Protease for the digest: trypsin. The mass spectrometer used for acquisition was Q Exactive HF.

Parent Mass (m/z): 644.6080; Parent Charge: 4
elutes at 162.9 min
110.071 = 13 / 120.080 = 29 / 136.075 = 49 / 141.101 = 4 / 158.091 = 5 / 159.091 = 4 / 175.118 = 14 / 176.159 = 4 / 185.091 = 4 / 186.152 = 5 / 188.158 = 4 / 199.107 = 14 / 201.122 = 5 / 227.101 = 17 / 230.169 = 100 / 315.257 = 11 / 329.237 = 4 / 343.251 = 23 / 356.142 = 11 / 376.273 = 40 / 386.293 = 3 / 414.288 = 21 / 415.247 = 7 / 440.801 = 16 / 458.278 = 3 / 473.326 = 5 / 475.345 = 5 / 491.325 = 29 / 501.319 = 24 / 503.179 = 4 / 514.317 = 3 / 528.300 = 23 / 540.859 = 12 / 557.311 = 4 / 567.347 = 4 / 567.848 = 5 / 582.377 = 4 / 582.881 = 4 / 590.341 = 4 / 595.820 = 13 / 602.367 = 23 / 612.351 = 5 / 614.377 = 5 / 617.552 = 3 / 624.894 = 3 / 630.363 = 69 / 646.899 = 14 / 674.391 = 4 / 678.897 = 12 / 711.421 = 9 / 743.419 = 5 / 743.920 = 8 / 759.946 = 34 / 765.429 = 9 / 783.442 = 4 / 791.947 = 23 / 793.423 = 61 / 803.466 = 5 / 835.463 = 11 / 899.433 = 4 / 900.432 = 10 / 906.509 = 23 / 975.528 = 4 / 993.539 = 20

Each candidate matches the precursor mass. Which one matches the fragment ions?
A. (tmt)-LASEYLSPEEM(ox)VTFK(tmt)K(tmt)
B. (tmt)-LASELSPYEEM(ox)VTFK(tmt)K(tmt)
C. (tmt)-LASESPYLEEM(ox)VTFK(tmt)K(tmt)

Option A.

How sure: 99%
What each peak is:
120.08  F immonium
136.08  Y immonium
185.09  internal SP
199.11  internal PE-CO
201.12  internal LS
227.10  internal PE
230.17  cleaved tag
315.26  a1
343.25  b1
356.14  internal PEE
376.27  y1
386.29  a2
414.29  b2
440.80  y3^2
473.33  a3
491.33  y4^2
501.32  b3
503.18  internal PEEM(ox)
528.30  y9^3
540.86  y5^2
557.31  y10^3
582.38  y6-CH4SO^2
582.88  y6-CH4SO^2 13C
602.37  a4
612.35  b4-H2O
614.38  y6^2
630.36  b4
646.90  y7-CH4SO^2
678.90  y7^2
711.42  y8-CH4SO^2
743.42  y8^2
743.92  y8^2 13C
759.95  y9-CH4SO^2
765.43  a5
791.95  y9^2
793.42  b5
803.47  y10-CH4SO^2
835.46  y10^2
906.51  b6
975.53  b7-H2O
993.54  b7